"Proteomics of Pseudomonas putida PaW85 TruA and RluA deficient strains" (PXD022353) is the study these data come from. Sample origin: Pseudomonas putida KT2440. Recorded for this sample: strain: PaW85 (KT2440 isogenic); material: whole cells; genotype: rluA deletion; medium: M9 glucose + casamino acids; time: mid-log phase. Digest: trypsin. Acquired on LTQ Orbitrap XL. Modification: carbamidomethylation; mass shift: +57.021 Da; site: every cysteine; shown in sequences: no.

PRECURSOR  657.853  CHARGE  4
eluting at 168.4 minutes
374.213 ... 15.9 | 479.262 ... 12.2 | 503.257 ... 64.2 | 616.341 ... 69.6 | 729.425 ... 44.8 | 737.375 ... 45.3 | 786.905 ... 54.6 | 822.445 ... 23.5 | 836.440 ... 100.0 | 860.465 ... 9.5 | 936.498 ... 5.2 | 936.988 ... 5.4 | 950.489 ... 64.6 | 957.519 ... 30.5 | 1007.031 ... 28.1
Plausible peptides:
  SAITAAYRRPEQEVVPMLLEQAR (strong)
Modified residues: none; Bond coverage: 8 of 22; Source protein: Bifunctional protein PutA (putA, Q88D80); Precursor neutral mass: 2627.383 Da; Order taken from the database: S1-E13, Q21-R23
Peaks accounted for:
y(3)	374.213
y(8) 2+	479.262
y(4)	503.257
y(5)	616.341
y(6)	729.425
b(13) 2+	737.375
b(14) 2+	786.905
b(15) 2+	836.440
y(7)	860.465
b(17) 2+	950.489
y(8)	957.519
b(18) 2+	1007.031